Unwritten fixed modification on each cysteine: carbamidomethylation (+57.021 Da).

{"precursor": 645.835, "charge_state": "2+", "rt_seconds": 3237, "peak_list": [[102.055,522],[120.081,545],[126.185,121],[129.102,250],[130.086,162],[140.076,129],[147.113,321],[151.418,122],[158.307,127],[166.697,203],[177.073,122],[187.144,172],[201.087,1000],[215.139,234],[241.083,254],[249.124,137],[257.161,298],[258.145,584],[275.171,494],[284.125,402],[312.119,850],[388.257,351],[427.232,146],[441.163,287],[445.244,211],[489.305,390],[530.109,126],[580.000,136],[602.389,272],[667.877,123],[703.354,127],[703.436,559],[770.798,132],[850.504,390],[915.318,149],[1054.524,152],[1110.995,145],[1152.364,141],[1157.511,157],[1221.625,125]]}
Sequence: (-17.03)-QEAEFTLTIQK
Estimated confidence: firm
Mods: cyclisation to pyroglutamate on the N-terminus | Elemental formula: C58H91N13O20 | Theoretical neutral mass: 1289.6503 Da | Share of listed intensity explained: 76% | Protein match: Titin (TTN, Q8WZ42) | Residues: 33569-33579 | Organism: Homo sapiens | Precursor neutral mass: 1289.655 Da
Assigned peaks:
ion	m/z
y1	147.113
y2	275.171
y3	388.257
y4	489.305
y5	602.389
y6	703.436
y7	850.504
b2	241.083
b3	312.119
b4	441.163
y1-H2O	129.102
y1-NH3	130.086
y2-H2O	257.161
y2-NH3	258.145
a3	284.125
int TL-CO	187.144
int EA	201.087
int TL	215.139
int FT	249.124
E immonium	102.055
F immonium	120.081

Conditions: The sample material stems from Homo sapiens. Sample conditions: clinical group: histologically normal; time: adult; material: esophagus; extract: basic reversed-phase peptide fractionation; method: basic reversed-phase fractionation, LTQ Orbitrap Velos; fraction: 05. Digestion enzyme: trypsin. Ions fragmented via HCD.